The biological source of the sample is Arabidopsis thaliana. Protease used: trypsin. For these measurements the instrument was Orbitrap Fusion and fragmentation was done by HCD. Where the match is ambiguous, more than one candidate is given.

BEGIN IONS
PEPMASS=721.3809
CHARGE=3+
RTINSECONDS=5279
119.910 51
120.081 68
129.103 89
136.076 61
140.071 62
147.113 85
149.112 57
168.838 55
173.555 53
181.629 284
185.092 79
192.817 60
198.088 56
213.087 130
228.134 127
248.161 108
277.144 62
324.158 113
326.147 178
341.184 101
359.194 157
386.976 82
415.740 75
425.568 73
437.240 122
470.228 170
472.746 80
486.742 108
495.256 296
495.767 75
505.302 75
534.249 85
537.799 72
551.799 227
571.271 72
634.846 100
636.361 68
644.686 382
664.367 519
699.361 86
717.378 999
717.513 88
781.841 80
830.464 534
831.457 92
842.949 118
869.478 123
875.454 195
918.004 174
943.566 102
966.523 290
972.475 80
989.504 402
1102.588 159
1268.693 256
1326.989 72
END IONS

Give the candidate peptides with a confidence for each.
- ETPPELNLPNNILPDKETK | 0.99

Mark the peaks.
y1-H2O 129.103, y1 147.113, b2-H2O 213.087, y2 248.161, internal-PPE 324.158, internal-PNN 326.147, internal-PDK 341.184, y6^2 359.194, y7^2 415.740, internal-PPEL 437.240, internal-PDKE 470.228, y4 505.302, internal-PDKET 571.271, y11^2 634.846, y17^3 644.686, internal-PPELNL 664.367, y6-H2O 699.361, y6 717.378, y7 830.464, y15^2 869.478, y16^2 918.004, y17^2 966.523, y11 1268.693